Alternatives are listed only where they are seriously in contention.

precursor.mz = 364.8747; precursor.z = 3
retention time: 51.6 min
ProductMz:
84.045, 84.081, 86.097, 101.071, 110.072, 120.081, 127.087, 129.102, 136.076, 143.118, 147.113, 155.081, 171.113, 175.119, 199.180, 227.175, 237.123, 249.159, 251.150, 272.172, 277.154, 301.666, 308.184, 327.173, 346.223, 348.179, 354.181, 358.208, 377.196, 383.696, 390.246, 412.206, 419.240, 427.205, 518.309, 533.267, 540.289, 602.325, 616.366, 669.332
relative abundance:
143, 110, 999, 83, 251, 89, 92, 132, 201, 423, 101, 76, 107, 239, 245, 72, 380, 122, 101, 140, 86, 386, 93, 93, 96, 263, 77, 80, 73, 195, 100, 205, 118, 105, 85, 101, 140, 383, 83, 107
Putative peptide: TYLLPDKSR
Probability: 0.95
Competing matches: none
Mods: none | Molecular formula: C49H81N13O15 | Calculated mass: 1091.5975 Da | Precursor error: +4.4 ppm | Matched intensity: 41% | Backbone bonds with an ion: 4 of 8 | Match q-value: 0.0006 | Neutral mass: 1091.602 Da
Annotation: 175.119 -> y1, 390.246 -> y3, 602.325 -> y5, 301.666 -> y5 2+, 358.208 -> y6 2+, 237.123 -> a2, 84.081 -> immonium K-NH3, 86.097 -> immonium L/I, 136.076 -> immonium Y

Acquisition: Organisms in this study: Homo sapiens and Mus musculus. Proteins were subjected to digestion with trypsin. Which instrument? Q Exactive.